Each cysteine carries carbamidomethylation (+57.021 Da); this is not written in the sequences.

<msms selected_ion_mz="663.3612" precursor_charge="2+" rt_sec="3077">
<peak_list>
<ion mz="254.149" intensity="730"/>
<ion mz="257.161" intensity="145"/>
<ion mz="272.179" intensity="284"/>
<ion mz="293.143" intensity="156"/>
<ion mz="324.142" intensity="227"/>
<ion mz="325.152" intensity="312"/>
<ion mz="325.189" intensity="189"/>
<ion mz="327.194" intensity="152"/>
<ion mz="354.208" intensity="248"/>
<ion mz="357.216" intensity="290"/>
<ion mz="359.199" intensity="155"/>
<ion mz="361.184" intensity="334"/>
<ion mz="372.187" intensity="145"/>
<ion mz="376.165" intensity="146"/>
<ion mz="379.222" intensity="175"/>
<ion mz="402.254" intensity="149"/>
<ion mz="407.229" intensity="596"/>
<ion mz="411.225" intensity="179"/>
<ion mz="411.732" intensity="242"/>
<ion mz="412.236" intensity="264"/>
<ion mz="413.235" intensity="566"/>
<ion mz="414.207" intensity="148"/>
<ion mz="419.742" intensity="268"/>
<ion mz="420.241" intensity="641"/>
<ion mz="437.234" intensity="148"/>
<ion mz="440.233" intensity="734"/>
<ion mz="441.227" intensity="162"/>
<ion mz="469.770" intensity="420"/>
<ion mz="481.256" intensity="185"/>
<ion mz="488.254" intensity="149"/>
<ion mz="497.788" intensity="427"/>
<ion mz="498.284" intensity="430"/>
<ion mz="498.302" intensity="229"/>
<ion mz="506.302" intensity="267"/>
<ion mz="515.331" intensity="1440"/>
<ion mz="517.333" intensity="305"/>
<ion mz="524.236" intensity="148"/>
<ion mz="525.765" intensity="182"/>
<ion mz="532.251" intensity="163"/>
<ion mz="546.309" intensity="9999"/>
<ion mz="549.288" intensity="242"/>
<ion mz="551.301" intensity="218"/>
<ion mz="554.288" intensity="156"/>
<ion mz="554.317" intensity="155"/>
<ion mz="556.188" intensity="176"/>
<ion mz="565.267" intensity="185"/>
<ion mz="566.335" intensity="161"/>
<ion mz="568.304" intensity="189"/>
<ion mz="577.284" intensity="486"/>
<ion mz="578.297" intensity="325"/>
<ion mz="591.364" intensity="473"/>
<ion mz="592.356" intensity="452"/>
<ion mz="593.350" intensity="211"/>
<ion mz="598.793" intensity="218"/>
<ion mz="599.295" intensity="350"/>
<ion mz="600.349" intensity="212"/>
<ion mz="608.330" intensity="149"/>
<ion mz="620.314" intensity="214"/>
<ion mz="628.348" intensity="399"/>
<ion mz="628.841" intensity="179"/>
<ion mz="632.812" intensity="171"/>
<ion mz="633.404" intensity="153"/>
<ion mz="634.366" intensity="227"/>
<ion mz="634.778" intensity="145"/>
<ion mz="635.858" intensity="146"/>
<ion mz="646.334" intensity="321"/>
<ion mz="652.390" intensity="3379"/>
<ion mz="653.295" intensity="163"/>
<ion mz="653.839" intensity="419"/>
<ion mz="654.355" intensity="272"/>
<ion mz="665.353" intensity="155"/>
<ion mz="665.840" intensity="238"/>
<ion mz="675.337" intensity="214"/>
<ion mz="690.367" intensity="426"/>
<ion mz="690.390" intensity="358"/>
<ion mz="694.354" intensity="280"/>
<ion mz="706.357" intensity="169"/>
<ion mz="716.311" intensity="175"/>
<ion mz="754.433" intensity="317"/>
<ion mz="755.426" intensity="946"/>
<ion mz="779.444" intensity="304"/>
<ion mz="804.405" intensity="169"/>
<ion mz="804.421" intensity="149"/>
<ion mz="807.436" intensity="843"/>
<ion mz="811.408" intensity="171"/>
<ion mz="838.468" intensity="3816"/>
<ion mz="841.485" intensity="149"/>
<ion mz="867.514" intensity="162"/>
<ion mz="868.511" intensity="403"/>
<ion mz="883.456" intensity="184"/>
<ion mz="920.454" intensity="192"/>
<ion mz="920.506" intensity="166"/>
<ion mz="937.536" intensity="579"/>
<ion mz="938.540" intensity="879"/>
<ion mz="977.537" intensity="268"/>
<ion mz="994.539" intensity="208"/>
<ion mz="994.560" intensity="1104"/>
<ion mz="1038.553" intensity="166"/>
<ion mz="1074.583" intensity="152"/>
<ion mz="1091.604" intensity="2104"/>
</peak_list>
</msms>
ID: AYPGVWHLNLR
Match probability: 99%
Molecular formula: C63H92N18O14
Monoisotopic mass: 1324.7040 Da
Mass error: +2.9 ppm
Share of listed intensity explained: 54%
Backbone bonds with an ion: 6 of 10
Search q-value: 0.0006
Measured neutral mass: 1324.708 Da
Order not fixed by the main ion series: A1-Y2, L8-R11
Ion assignments: {"y9++": 546.31, "y6": 838.47, "y5": 652.39, "y9": 1091.60, "y4": 515.33, "y8": 994.56, "int. PGVW": 440.23, "int. PGV": 254.15, "y7": 937.54, "y8++": 497.79, "p-H2O++": 654.36, "y6++": 419.74, "y8-NH3": 977.54, "y4-NH3": 498.30, "y6-NH3++": 411.23, "y7-NH3": 920.51, "y9-NH3": 1074.58, "b5": 488.25}

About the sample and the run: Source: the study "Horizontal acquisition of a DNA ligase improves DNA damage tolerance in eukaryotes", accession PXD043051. This one is from Adineta vaga. Conditions of this sample: material: whole animal soluble protein extract. Peptides were generated by digestion with trypsin. The spectra were recorded on timsTOF Pro.